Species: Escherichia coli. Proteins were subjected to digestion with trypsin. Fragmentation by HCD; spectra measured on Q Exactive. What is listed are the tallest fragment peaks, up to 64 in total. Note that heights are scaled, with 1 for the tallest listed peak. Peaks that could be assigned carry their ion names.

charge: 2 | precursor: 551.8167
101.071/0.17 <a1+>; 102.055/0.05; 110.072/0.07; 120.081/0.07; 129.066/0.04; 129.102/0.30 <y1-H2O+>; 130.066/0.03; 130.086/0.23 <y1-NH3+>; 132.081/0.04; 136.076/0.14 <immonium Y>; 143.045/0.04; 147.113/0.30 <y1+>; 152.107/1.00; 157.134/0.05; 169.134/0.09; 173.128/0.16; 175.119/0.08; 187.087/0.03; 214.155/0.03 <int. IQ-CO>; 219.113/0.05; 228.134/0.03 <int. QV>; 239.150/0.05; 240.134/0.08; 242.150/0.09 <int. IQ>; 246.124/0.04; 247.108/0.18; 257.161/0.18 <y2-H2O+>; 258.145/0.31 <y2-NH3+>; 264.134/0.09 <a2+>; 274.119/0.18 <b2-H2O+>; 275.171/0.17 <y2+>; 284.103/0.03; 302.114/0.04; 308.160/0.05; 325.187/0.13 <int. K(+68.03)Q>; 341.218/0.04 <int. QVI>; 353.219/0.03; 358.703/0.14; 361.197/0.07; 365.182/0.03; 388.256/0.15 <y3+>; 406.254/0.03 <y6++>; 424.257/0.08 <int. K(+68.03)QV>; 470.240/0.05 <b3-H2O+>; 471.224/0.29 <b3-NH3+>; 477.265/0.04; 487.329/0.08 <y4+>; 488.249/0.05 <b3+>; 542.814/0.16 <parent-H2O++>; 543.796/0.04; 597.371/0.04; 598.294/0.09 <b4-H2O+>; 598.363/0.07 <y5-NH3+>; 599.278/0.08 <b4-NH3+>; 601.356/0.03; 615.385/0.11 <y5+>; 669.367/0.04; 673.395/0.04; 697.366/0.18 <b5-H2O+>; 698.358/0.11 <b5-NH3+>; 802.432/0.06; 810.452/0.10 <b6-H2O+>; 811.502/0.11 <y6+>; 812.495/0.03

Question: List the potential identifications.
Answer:
1. QYK(+68.03)QVIQK [0.99]

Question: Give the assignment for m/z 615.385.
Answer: At m/z 615.385: y5+, corresponding to the last 5 residues (QVIQK), charge 1+.

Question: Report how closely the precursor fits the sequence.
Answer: Referenced to the computed m/z of 551.8164, the error is +0.5 ppm.

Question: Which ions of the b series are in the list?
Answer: b3.

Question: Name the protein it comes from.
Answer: Cytosol aminopeptidase (pepA, P68768), residues 88 to 95.